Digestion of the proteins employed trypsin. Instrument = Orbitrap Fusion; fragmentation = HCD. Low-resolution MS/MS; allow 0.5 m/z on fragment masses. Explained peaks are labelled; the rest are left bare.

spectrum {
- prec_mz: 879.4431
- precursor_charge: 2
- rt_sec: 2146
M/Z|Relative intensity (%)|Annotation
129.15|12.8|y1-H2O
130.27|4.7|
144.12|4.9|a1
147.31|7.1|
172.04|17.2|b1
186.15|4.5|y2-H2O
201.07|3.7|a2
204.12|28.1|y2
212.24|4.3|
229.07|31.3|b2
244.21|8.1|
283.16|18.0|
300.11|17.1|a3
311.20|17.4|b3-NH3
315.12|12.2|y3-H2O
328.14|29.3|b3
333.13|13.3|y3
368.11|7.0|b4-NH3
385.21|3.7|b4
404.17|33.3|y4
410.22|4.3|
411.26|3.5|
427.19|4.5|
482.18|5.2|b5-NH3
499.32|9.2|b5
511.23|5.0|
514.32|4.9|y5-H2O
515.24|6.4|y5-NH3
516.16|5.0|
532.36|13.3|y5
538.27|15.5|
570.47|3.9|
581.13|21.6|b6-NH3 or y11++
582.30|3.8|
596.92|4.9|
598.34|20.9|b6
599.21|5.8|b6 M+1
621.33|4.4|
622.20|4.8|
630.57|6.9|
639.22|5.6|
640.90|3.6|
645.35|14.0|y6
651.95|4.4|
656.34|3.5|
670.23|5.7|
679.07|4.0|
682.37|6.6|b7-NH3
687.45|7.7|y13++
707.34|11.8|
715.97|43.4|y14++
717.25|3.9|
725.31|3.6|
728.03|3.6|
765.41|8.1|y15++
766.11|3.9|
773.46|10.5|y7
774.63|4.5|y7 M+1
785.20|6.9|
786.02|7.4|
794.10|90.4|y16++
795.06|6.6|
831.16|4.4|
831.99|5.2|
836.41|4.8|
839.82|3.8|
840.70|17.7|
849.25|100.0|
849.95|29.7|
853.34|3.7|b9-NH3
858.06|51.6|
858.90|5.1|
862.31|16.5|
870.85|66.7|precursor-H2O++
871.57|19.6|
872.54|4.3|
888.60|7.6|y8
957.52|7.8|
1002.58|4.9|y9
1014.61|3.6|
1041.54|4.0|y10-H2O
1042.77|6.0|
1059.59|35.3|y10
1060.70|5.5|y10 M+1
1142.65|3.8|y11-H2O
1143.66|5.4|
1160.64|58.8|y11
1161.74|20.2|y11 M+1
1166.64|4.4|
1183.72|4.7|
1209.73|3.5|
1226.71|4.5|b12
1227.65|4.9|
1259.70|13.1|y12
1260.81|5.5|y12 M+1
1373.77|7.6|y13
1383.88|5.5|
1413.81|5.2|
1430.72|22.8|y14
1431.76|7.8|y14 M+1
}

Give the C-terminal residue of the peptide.
Lysine, i.e. K.

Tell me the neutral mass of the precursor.
That works out to 1756.872 Da: (m/z − 1.00728) × 2.

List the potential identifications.
[Carbamyl]-QGVGNVTGNDKLQAEGK, probability 90%